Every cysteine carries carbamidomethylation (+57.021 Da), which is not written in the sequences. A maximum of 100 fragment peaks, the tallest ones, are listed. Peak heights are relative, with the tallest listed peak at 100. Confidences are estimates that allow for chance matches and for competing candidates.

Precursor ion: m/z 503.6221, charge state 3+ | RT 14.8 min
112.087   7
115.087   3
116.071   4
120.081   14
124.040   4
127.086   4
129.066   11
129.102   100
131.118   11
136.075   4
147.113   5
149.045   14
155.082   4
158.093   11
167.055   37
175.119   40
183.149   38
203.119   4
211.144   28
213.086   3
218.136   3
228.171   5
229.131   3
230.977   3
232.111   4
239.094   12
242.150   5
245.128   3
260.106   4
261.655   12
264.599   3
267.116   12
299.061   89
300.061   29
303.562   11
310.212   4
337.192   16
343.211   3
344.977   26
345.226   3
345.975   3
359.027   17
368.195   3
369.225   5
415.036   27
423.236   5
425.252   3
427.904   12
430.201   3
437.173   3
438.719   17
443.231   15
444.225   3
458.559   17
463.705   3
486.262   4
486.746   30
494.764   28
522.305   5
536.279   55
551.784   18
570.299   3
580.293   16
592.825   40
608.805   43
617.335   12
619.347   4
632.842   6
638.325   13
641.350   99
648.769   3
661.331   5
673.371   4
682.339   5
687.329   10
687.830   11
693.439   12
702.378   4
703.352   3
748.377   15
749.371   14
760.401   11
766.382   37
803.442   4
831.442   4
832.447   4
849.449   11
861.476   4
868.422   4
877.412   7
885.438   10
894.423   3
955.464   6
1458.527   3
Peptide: KVPLVSPDSSRPAR (99%)
Modified residues: none; Elemental formula: C65H113N21O20; Calculated monoisotopic mass: 1507.8471 Da; Error: -1.7 ppm; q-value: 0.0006; Source protein: Coiled-coil domain-containing protein 80 (CCDC80, Q76M96); Protein positions: 37-50; Neutral mass: 1507.844 Da; Stretches of unproven order: K1-V2, P7-D8, S9-R11, P12-A13
Explained peaks:
ion	m/z
imm R-17	112.087
y1-17	158.093
y1	175.119
b2-17	211.144
b2	228.171
y2-17	229.131
internal-VPL	310.212
y6(2+)	337.192
y3	343.211
y12(3+)	427.904
y8(2+)	443.231
y9(2+)	486.746
y10(2+)	536.279
y11(2+)	592.825
y12-17(2+)	632.842
y12(2+)	641.350
y6	673.371
y8-17	868.422
y8	885.438
y9-17	955.464

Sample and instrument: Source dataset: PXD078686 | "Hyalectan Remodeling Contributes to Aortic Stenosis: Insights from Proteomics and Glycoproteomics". This one is from Homo sapiens. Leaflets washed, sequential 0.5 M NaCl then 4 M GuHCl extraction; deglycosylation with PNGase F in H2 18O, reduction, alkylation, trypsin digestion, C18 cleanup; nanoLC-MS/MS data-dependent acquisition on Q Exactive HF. Conditions of this sample: material: aortic valve leaflet; extract: 4 M guanidine hydrochloride extract (core matrisome), deglycosylated. Protease for the digest: trypsin. The mass spectrometer used was Q Exactive HF, with HCD as the fragmentation method.